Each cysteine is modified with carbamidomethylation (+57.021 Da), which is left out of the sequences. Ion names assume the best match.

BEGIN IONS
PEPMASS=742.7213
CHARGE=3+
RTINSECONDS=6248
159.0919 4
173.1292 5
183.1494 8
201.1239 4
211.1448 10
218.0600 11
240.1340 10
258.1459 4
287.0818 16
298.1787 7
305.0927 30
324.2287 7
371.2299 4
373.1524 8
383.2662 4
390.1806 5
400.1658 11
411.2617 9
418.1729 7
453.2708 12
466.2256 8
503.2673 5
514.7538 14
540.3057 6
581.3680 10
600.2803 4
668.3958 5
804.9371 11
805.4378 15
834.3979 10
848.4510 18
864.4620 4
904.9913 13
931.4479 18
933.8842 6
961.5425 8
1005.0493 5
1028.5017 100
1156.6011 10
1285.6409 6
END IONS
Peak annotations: 159.0919 -> immonium W; 173.1292 -> SL-CO internal; 183.1494 -> PL-CO internal; 201.1239 -> SL internal; 211.1448 -> PL internal; 218.0600 -> b2; 240.1340 -> EK-H2O internal; 258.1459 -> EK internal; 287.0818 -> b3-H2O; 298.1787 -> LSP internal; 305.0927 -> b3; 324.2287 -> PLL internal; 371.2299 -> LEK internal; 390.1806 -> a4; 400.1658 -> b4-H2O; 411.2617 -> LLSP internal; 418.1729 -> b4; 453.2708 -> PLLE internal; 466.2256 -> y8++; 514.7538 -> y9++; 581.3680 -> PLLEK internal; 600.2803 -> b6-H2O; 804.9371 -> y14++; 805.4378 -> y14++ iso1; 834.3979 -> y7; 848.4510 -> y15++; 904.9913 -> y16++; 931.4479 -> y8; 961.5425 -> y17++; 1005.0493 -> y18++; 1028.5017 -> y9; 1156.6011 -> y10; 1285.6409 -> y11
Call: CGSLLSPLLEKPPPSWSAMR
ID confidence: near certain
Mods: only the fixed ones
Monoisotopic mass: 2225.1337 Da
Precursor error: +3.8 ppm
Explained intensity: 92%
Bonds covered: 10 of 19
Protein match: DNA-directed RNA polymerase I subunit RPA2 (POLR1B, Q9H9Y6)
Protein positions: 1073-1092
Protein's organism: Homo sapiens
Observed mass: 2225.142 Da

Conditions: Biological source: Homo sapiens. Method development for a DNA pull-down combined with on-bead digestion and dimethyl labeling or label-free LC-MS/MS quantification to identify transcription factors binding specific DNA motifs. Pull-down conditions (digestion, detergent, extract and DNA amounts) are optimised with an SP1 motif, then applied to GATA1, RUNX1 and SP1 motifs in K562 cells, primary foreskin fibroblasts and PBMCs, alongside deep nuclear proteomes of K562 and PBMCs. Sample conditions: treatment: SP1 motif DNA; method: label-free; reduction/alkylation: DTT and iodoacetamide. Cleaved with trypsin. Method used for fragmentation: HCD.